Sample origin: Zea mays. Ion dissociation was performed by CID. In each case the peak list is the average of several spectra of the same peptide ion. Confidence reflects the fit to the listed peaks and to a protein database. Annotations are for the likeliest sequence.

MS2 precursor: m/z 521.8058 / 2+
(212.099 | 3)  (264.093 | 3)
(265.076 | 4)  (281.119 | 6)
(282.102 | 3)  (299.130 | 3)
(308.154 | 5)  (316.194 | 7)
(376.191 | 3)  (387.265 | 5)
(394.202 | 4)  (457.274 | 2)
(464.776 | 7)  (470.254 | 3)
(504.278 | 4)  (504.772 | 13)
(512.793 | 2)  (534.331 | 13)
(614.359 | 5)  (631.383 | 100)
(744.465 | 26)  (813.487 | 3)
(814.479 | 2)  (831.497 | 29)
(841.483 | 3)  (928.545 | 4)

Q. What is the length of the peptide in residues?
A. Residues: 9.

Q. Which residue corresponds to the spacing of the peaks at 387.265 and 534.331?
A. Delta = 147.066; match: phenylalanine (F) (residue mass 147.068).

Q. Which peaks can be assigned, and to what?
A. {"y3 +LVR": 387.265, "y4 +F": 534.331, "y5 +P": 631.383, "y5++": 316.194, "y6 +L": 744.465, "y7 +S": 831.497, "y8 +P": 928.545, "y8++": 464.776, "b2 +NP": 212.099, "b3 +S": 299.130, "y5-NH3": 614.359, "y7-H2O": 813.487, "b3-H2O": 281.119, "b3-NH3": 282.102, "b4-H2O": 394.202, "parent-H2O++": 512.793, "internal-PFLV": 457.274, "y7-H2O 13C": 814.479}

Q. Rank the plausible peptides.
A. NPSLPFLVR 0.99

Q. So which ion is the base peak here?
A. m/z 631.383, ion y5, the last 5 residues (PFLVR), charge 1+.

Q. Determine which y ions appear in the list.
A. y3, y4, y5, y6, y7 and y8.

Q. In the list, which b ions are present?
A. b2 and b3.

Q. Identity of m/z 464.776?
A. The peak at m/z 464.776 is y8++: the last 8 residues (PSLPFLVR), charge 2+.